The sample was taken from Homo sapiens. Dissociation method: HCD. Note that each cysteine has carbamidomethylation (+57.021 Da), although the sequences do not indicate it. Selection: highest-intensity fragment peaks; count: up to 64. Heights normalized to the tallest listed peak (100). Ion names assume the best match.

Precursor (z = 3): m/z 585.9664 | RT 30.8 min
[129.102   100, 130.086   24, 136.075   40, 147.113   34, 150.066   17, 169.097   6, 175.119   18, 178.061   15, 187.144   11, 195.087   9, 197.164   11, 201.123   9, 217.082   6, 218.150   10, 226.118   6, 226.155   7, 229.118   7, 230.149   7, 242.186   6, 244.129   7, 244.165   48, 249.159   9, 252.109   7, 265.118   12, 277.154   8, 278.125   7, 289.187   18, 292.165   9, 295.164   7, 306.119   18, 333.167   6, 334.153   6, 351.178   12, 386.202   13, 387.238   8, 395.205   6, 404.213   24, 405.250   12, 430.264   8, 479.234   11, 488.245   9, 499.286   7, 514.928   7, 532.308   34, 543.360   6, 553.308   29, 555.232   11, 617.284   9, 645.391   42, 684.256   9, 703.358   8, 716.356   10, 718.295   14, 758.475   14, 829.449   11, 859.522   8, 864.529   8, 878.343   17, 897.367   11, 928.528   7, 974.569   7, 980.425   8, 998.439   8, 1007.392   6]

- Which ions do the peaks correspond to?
  147.113 y1 +K | 218.150 y2 +A | 289.187 y3 +A | 404.213 y4 +D | 532.308 y5 +K | 645.391 y6 +L | 758.475 y7 +L | 859.522 y8 +T | 430.264 y8^2 | 703.358 y14^2 | 514.928 y15^3 +H | 351.178 b3 +VNH | 479.234 b5 +GA | 897.367 b9 | 129.102 y1-H2O | 130.086 y1-NH3 | 201.123 y2-NH3 | 386.202 y4-H2O | 333.167 b3-H2O | 334.153 b3-NH3

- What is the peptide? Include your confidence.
  VNHGASSEDTLLKDAAK
Certainty: 99%
Other possibilities: none close